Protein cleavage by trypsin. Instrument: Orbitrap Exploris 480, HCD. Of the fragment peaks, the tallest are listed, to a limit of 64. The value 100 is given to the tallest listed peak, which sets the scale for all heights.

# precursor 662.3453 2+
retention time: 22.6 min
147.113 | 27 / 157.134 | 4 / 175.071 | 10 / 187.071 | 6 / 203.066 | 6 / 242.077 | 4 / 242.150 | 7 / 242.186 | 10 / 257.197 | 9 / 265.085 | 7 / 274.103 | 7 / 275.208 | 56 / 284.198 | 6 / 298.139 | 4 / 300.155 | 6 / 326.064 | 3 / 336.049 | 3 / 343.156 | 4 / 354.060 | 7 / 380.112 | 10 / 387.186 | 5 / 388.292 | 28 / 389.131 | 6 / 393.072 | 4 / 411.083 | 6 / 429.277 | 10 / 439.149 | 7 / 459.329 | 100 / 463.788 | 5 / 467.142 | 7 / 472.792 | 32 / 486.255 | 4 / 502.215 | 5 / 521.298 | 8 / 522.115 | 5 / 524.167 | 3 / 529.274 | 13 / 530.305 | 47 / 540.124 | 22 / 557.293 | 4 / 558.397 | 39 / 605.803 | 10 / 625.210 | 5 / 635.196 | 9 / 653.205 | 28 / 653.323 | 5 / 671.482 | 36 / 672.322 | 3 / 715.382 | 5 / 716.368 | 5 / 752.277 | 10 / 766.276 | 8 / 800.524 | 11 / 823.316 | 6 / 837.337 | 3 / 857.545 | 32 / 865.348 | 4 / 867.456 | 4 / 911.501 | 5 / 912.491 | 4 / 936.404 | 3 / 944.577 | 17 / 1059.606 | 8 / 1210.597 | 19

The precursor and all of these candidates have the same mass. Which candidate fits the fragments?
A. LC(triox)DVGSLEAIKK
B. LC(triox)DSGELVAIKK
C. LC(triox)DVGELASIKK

Best fit: B
Matches among the b and y ions: 14 for A, 21 for B and 12 for C.

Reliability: probable
Ions assigned:
147.113 y1
175.071 internal DS-CO
187.071 internal GE
203.066 internal DS
242.186 internal IK
257.197 y2-H2O
265.085 b2
274.103 internal SGE
275.208 y2
284.198 internal LVA
300.155 internal GEL
336.049 internal C(triox)DS-H2O
354.060 internal C(triox)DS
380.112 b3
387.186 internal SGEL
388.292 y3
389.131 internal DSGE
411.083 internal C(triox)DSG
429.277 y8^2+
439.149 a4
459.329 y4
463.788 y9-H2O^2+
467.142 b4
472.792 y9^2+
521.298 y10-H2O^2+
524.167 b5
530.305 y10^2+
558.397 y5
605.803 y11^2+
625.210 a6
635.196 b6-H2O
653.205 b6
671.482 y6
800.524 y7
857.545 y8
936.404 b9
944.577 y9
1059.606 y10
1210.597 y11